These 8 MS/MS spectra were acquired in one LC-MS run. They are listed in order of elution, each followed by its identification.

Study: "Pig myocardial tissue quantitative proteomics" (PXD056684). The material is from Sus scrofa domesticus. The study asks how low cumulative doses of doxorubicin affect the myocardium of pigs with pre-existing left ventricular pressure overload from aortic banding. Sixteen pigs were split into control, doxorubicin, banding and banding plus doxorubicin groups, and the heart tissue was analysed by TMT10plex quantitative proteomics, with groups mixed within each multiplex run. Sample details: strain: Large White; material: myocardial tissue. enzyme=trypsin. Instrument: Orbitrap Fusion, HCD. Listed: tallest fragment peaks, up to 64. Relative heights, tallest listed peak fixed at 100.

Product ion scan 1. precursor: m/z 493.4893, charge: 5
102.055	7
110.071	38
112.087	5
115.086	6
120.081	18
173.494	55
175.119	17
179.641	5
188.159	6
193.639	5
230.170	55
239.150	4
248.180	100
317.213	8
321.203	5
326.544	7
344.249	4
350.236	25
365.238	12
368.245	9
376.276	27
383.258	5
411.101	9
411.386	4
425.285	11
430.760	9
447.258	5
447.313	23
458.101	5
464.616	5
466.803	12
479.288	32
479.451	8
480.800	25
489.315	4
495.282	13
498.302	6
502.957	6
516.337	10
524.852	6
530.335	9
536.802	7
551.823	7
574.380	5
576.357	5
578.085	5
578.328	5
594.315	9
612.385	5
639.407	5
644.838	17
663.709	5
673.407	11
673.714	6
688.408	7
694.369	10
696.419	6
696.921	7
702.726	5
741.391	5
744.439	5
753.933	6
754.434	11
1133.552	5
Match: [+229.1629]-RPLRPQVVTDDGRAPEAK[+229.1629]
Confidence: high, 99%
Modifications: a TMT 6/10/11-plex tag on the N-terminus and a TMT 6/10/11-plex tag on K18 | Monoisotopic mass: 2462.4123 Da | Neutral mass: 2462.410 Da | Stretches of unproven order: P2-P5, G12-R13
Matched peaks:
immonium E	102.055
immonium R-NH3	112.087
b1^2	193.639
intact tag	230.170
b6^3	326.544
b4-NH3^2	368.245
y1	376.276
b5^2	425.285
y2	447.313
b10^3	464.616
y7^2	479.288
b6-NH3^2	480.800
b6^2	489.315
b11^3	502.957
b7-NH3^2	530.335
y8^2	536.802
y3	576.357
y9^2	594.315
y10^2	644.838
y4	673.407
y11^2	694.369
b10^2	696.419
b10^2 isotope	696.921
y5	744.439
b11^2	753.933

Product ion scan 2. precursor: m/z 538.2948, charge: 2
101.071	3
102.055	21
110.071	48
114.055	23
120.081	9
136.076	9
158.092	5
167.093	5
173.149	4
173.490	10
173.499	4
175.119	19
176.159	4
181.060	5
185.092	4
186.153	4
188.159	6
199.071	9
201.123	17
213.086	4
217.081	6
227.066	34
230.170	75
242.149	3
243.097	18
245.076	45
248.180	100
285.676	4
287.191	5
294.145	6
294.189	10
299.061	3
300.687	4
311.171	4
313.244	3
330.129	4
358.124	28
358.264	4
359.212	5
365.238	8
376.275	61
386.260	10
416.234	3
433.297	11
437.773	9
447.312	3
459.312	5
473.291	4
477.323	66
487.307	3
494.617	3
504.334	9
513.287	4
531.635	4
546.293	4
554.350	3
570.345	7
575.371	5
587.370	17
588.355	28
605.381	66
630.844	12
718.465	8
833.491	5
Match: [+42.0106]-AEDIQTK[+229.1629]
Confidence: high, 99%
Modifications: acetylation on the N-terminus and a TMT 6/10/11-plex tag on K7 | Monoisotopic mass: 1074.5760 Da | Neutral mass: 1074.575 Da | Stretches of unproven order: none
Matched peaks:
immonium Q	101.071
immonium E	102.055
b1	114.055
intact tag	230.170
b2	243.097
a3	330.129
b3	358.124
y1-H2O	358.264
y1	376.275
y2-H2O	459.312
y2	477.323
y3-H2O	587.370
y3-NH3	588.355
y3	605.381
y4	718.465
y5	833.491

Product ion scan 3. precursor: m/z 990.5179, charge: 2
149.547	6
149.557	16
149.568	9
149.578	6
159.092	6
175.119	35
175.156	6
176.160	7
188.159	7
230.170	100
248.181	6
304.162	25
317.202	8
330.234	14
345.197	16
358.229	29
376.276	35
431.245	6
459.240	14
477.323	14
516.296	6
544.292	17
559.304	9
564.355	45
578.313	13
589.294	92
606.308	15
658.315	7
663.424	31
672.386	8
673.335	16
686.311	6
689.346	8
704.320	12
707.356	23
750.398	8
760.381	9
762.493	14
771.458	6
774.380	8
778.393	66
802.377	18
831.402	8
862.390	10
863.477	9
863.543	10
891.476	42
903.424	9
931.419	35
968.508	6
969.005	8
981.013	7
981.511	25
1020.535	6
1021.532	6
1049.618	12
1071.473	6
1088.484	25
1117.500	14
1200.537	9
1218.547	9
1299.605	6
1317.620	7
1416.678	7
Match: [+229.1629]-QGEEEEWTVVSTK[+229.1629]
Confidence: high, 99%
Modifications: a TMT 6/10/11-plex tag on the N-terminus and a TMT 6/10/11-plex tag on K13 | Monoisotopic mass: 1979.0253 Da | Neutral mass: 1979.021 Da | Stretches of unproven order: G2-E3
Matched peaks:
immonium W	159.092
intact tag	230.170
a1	330.234
b1	358.229
y1	376.276
y2	477.323
a3	516.296
b3	544.292
y3	564.355
y4	663.424
b4	673.335
y5	762.493
a5	774.380
b5	802.377
y6	863.543
a6	903.424
b6	931.419
prec-H2O^2	981.511
y7	1049.618
b7	1117.500
b8-H2O	1200.537
b8	1218.547
b9-H2O	1299.605
b9	1317.620
b10	1416.678

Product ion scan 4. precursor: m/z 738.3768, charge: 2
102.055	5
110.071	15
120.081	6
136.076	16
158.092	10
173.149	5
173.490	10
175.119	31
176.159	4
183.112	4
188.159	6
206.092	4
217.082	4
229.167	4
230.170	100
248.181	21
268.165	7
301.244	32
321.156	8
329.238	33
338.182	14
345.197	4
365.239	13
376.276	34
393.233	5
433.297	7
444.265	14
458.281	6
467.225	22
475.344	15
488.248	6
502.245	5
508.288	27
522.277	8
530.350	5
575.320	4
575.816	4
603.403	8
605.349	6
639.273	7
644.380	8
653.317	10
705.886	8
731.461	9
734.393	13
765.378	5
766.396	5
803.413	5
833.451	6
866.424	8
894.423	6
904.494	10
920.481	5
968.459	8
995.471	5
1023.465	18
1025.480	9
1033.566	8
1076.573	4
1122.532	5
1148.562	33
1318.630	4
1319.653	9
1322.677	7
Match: [+229.1629]-YEMISDGLYR
Confidence: fairly high, 90%
Modifications: a TMT 6/10/11-plex tag on the N-terminus | Monoisotopic mass: 1474.7329 Da | Neutral mass: 1474.739 Da | Stretches of unproven order: S5-D6
Matched peaks:
immonium E	102.055
immonium Y	136.076
y1-NH3	158.092
y1	175.119
intact tag	230.170
y2-NH3	321.156
y2	338.182
a1	365.239
b1	393.233
y4	508.288
b2	522.277
b3	653.317
b4	766.396
b6	968.459
b7	1025.480
Looks chimeric with: [+229.1629]-VDLSPYPTISR, 2+, precursor 738.92. Ions: b2 444.265, b4 644.380, y7 833.451, b6 904.494, y8 920.481, y9 1033.566

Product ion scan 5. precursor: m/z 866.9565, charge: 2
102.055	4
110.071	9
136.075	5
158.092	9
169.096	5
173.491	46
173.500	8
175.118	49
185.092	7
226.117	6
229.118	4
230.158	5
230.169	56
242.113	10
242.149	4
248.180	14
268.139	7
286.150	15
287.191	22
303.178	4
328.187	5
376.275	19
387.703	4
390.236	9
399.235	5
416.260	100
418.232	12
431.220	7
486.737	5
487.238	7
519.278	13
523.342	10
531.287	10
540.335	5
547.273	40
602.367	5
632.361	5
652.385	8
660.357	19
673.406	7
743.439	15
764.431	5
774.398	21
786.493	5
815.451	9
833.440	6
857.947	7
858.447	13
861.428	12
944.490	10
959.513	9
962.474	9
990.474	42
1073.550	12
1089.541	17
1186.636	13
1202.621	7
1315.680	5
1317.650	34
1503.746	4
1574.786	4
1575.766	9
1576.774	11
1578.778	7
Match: [+229.1629]-GMELNSEVLDIQR
Confidence: high, 99%
Modifications: a TMT 6/10/11-plex tag on the N-terminus | Monoisotopic mass: 1731.9028 Da | Neutral mass: 1731.898 Da | Stretches of unproven order: none
Matched peaks:
immonium E	102.055
y1-NH3	158.092
y1	175.118
int(EV)	229.118
intact tag	230.169
int(IQ)	242.149
y2-NH3	286.150
b1	287.191
y2	303.178
int(VLD)	328.187
a2	390.236
y3-NH3	399.235
y3	416.260
b2	418.232
a3	519.278
y4	531.287
b3	547.273
a4	632.361
b4	660.357
y6	743.439
b5	774.398
a6	833.440
prec-H2O^2	857.947
prec-NH3^2	858.447
b6	861.428
y8	959.513
a7	962.474
b7	990.474
y9	1073.550
b8	1089.541
y10	1186.636
b9	1202.621
y11	1315.680
b10	1317.650

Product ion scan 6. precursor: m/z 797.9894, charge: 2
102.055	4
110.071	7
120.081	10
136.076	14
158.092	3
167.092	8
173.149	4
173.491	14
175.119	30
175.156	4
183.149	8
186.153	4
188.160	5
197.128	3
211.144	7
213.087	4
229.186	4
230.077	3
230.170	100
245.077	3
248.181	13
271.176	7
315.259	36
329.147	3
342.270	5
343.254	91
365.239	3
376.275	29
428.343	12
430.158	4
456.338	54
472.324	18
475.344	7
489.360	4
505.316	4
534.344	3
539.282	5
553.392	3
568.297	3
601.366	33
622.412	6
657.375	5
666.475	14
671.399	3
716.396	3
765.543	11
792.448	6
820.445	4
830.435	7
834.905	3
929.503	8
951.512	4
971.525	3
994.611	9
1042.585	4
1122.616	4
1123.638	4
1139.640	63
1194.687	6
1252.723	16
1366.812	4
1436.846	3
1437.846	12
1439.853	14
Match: [+229.1629]-LLPLVNDEALIR
Confidence: high, 99%
Modifications: a TMT 6/10/11-plex tag on the N-terminus | Monoisotopic mass: 1593.9657 Da | Neutral mass: 1593.964 Da | Stretches of unproven order: none
Matched peaks:
immonium E	102.055
y1-NH3	158.092
y1	175.119
int(LP-CO)	183.149
int(LP)	211.144
int(ND)	230.077
intact tag	230.170
int(DE)	245.077
y2-NH3	271.176
a1	315.259
int(VND)	329.147
b1	343.254
a2	428.343
int(NDEA)	430.158
b2	456.338
y4	472.324
int(PLVND)	539.282
b3	553.392
y5	601.366
b4	666.475
y6	716.396
b5	765.543
y7	830.435
y8	929.503
b7	994.611
y9	1042.585
y10-NH3	1122.616
y10	1139.640
b9	1194.687
y11	1252.723

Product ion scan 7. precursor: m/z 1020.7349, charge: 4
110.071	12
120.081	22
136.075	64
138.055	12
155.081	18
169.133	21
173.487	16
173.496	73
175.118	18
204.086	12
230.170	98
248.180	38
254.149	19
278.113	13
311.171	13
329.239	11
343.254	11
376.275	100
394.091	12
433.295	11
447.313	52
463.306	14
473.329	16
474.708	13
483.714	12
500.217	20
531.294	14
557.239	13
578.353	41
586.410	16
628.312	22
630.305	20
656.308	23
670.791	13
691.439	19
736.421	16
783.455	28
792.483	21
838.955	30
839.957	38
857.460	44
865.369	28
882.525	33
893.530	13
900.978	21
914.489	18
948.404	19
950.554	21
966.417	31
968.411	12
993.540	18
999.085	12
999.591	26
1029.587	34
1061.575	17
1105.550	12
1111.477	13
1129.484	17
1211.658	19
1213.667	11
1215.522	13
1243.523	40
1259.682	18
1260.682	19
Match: [+229.1629]-C[+57.0215]WSSDTYNPVPGVMDGVPSANNYQGGFGTTLMAK[+229.1629]
Confidence: fairly high, 90%
Modifications: a TMT 6/10/11-plex tag on the N-terminus, carbamidomethylation on C1 and a TMT 6/10/11-plex tag on K34 | Monoisotopic mass: 4078.9269 Da | Neutral mass: 4078.910 Da | Stretches of unproven order: C1-D5, P9-Q24, G25-F27
Matched peaks:
immonium F	120.081
immonium Y	136.075
intact tag	230.170
int(VPG)	254.149
int(NPV)	311.171
y1	376.275
y2	447.313
int(PGVMD)	500.217
int(PGVMDG)	557.239
y3	578.353
y4	691.439
y5	792.483
b5	865.369
y6	893.530
b6-H2O	948.404
y7	950.554
b6	966.417
b7-H2O	1111.477
b7	1129.484
y10	1211.658
a8	1215.522
b8	1243.523

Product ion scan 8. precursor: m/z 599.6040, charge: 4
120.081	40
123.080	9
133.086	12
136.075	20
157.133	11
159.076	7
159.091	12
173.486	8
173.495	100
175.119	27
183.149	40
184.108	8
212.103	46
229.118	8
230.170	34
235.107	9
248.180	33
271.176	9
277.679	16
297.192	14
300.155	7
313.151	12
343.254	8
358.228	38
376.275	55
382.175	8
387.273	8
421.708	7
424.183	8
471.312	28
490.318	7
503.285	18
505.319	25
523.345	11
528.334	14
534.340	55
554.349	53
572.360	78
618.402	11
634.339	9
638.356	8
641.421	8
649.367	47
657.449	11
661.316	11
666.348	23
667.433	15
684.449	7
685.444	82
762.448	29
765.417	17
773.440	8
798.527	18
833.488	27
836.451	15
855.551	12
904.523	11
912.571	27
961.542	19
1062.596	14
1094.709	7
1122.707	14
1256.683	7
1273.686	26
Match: [+229.1629]-QLTLLGGPIPNTGAALDFVLR
Confidence: high, 99%
Modifications: a TMT 6/10/11-plex tag on the N-terminus | Monoisotopic mass: 2394.3838 Da | Neutral mass: 2394.387 Da | Stretches of unproven order: P8-I9, P10-N11, V19-L20
Matched peaks:
immonium F	120.081
int(TG)	159.076
y1	175.119
int(PN-CO)	184.108
int(PN)	212.103
int(LD)	229.118
intact tag	230.170
y2-NH3	271.176
int(ALD)	300.155
int(PNT)	313.151
b1	358.228
y3	387.273
b2	471.312
y4	534.340
b3-H2O	554.349
b3	572.360
y5	649.367
a4	657.449
b4-H2O	667.433
b4	685.444
y6	762.448
b5	798.527
y7	833.488
b6	855.551
y8	904.523
b7	912.571
y9	961.542
y10	1062.596
a9	1094.709
b9	1122.707
y12	1273.686